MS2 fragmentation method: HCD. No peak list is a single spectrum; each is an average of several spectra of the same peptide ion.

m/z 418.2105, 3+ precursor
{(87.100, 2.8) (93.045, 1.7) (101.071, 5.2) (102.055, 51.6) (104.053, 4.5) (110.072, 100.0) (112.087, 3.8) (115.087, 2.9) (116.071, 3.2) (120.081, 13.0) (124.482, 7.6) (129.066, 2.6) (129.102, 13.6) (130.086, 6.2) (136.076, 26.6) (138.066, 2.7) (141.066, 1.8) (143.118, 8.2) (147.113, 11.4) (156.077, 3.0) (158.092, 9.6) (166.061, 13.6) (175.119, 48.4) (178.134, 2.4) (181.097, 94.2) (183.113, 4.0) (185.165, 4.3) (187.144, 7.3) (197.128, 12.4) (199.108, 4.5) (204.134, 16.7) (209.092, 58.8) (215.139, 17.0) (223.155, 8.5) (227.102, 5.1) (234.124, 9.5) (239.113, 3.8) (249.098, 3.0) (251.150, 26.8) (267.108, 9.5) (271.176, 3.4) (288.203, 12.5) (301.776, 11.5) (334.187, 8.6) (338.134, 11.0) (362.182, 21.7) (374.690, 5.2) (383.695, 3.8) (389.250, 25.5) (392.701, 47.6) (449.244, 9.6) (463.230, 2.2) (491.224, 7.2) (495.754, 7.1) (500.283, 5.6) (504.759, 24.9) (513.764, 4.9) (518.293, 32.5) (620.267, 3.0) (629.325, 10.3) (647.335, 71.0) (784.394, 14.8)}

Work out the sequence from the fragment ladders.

The precursor is at m/z 418.2105, its charge is 3+, and its neutral mass is 1251.610 Da.

Starting from water plus a proton (19.018), the y series reads from the C-terminus:
y1 175.119: +156.101 = R
y2 288.203: +113.084 = L/I
y3 389.250: +101.047 = T
y4 518.293: +129.043 = E
y5 647.335: +129.042 = E
y6 784.394: +137.059 = H
Gap from the last y ion to MH+: 468.22 = a gap (residues unknown)

Partial sequence: {468.22}HEETLR. L is written for L/I.

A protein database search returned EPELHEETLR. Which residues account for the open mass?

EPEL accounts for the 468.22 gap (calc. 468.222).
The peptide's calculated mass is 1251.610 Da.

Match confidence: 0.99
Interpreted peaks: y1 (175.119); y2 (288.203); y3 (389.250); y4 (518.293); y5 (647.335); y6 (784.394); y6^2 (392.701); y7^2 (449.244); y8^2 (513.764); b2 (227.102); y1-NH3 (158.092); y2-NH3 (271.176); y4-H2O (500.283); y5-H2O (629.325); y6-H2O^2 (383.695); y8-H2O^2 (504.759); b2-H2O (209.092); b3-H2O (338.134); a1 (102.055); a2 (199.108); internal-TL-CO (187.144); internal-TL-H2O (197.128); internal-TL (215.139); internal-LH-CO (223.155); internal-HE-CO (239.113); internal-HE-H2O (249.098); internal-LH (251.150); internal-HE (267.108); imm H (110.072); imm R-NH3 (112.087)